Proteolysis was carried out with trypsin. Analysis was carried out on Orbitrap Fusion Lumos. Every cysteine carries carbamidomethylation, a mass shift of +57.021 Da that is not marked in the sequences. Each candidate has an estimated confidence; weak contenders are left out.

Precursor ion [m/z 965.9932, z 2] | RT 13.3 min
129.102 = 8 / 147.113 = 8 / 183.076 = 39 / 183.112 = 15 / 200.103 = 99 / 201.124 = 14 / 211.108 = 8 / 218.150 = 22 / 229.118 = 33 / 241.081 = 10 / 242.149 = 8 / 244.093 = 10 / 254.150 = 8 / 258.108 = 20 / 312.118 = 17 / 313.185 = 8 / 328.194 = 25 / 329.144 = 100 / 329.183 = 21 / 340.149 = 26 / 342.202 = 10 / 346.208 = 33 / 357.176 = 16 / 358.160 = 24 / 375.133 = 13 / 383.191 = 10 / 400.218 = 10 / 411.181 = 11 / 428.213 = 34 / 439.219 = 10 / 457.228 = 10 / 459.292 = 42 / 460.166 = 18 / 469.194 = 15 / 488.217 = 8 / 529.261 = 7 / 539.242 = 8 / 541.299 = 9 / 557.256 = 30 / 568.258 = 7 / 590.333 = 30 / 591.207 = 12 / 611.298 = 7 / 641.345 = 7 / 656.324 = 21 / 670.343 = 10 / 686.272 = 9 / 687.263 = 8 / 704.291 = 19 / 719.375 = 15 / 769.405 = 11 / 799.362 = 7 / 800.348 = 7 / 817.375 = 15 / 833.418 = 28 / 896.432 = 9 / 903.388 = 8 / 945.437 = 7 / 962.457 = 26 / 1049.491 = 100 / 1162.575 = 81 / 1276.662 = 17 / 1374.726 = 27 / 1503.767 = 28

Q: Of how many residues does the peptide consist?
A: 17 amino acid residues.

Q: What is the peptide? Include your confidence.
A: AQEVEVLLSENEMLQAK - secure, 99%

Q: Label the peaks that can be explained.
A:
- 147.113: y1
- 218.150: y2
- 346.208: y3
- 459.292: y4
- 590.333: y5
- 719.375: y6
- 833.418: y7
- 962.457: y8
- 1049.491: y9
- 1162.575: y10
- 1374.726: y12
- 1503.767: y13
- 200.103: b2
- 329.144: b3
- 428.213: b4
- 557.256: b5
- 656.324: b6
- 769.405: b7
- 129.102: y1-H2O
- 201.124: y2-NH3
- 329.183: y3-NH3
- 945.437: y8-NH3
- 183.076: b2-NH3
- 312.118: b3-NH3
- 539.242: b5-H2O
- 400.218: a4
- 529.261: a5
- 211.108: int. EV-H2O
- 229.118: int. EV
- 242.149: int. LQ
- 244.093: int. EN
- 258.108: int. QE
- 313.185: int. LQA
- 340.149: int. EVE-H2O
- 342.202: int. EVL
- 357.176: int. QEV
- 358.160: int. EVE
- 375.133: int. NEM
- 457.228: int. EVEV
- 460.166: int. SENE
- 488.217: int. NEML

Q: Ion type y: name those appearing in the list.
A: y1, y2, y3, y4, y5, y6, y7, y8, y9, y10, y12 and y13.

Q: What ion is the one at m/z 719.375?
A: The m/z 719.375 peak is y6, meaning the last 6 residues (EMLQAK), charge 1+.